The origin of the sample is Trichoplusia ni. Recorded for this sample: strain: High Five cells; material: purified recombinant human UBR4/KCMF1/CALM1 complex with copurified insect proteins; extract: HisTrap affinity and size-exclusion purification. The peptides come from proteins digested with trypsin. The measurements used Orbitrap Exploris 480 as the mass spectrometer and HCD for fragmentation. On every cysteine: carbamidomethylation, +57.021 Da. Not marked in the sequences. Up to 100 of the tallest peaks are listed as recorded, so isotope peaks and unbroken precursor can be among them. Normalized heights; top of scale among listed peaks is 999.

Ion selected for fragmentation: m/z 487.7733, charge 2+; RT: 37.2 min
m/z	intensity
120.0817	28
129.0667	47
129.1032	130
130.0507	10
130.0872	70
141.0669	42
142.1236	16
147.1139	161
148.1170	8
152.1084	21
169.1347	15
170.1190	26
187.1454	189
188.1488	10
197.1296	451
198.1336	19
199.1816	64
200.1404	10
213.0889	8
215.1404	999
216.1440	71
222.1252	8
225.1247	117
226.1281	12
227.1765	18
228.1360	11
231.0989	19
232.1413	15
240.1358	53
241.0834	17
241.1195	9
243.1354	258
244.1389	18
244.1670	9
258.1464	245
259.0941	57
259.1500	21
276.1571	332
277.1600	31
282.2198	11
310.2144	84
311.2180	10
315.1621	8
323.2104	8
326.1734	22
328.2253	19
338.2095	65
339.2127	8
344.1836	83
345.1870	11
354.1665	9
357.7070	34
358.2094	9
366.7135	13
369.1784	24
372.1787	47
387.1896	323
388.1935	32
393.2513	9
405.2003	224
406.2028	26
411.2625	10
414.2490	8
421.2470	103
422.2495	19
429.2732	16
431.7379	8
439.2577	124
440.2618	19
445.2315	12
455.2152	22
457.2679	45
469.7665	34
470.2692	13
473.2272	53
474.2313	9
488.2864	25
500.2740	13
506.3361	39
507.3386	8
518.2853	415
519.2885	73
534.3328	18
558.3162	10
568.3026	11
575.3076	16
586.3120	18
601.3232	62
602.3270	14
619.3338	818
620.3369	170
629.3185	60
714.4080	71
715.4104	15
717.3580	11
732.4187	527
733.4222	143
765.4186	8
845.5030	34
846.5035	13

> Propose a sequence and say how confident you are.
ELLTLEEK (confidence 99%)

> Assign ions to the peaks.
147.1139 -> y1; 276.1571 -> y2; 405.2003 -> y3; 518.2853 -> y4; 619.3338 -> y5; 732.4187 -> y6; 366.7135 -> y6^2; 845.5030 -> y7; 243.1354 -> b2; 457.2679 -> b4; 129.1032 -> y1-18; 130.0872 -> y1-17; 258.1464 -> y2-18; 387.1896 -> y3-18; 500.2740 -> y4-18; 601.3232 -> y5-18; 714.4080 -> y6-18; 357.7070 -> y6-18^2; 414.2490 -> y7-18^2; 225.1247 -> b2-18; 338.2095 -> b3-18; 439.2577 -> b4-18; 215.1404 -> a2; 328.2253 -> a3; 429.2732 -> a4; 199.1816 -> internal LL-28; 227.1765 -> internal LL; 231.0989 -> internal EE-28; 241.0834 -> internal EE-18; 259.0941 -> internal EE; 326.1734 -> internal TLE-18; 344.1836 -> internal TLE; 354.1665 -> internal LEE-18; 372.1787 -> internal LEE; 473.2272 -> internal TLEE; 148.1170 -> y1 iso1; 216.1440 -> a2 iso1; 226.1281 -> b2-18 iso1; 244.1389 -> b2 iso1; 259.1500 -> y2-18 iso1; 277.1600 -> y2 iso1; 339.2127 -> b3-18 iso1; 345.1870 -> internal TLE iso1; 358.2094 -> y6-18^2 iso1; 388.1935 -> y3-18 iso1; 406.2028 -> y3 iso1; 440.2618 -> b4-18 iso1; 474.2313 -> internal TLEE iso1; 519.2885 -> y4 iso1; 602.3270 -> y5-18 iso1; 620.3369 -> y5 iso1; 715.4104 -> y6-18 iso1; 733.4222 -> y6 iso1; 846.5035 -> y7 iso1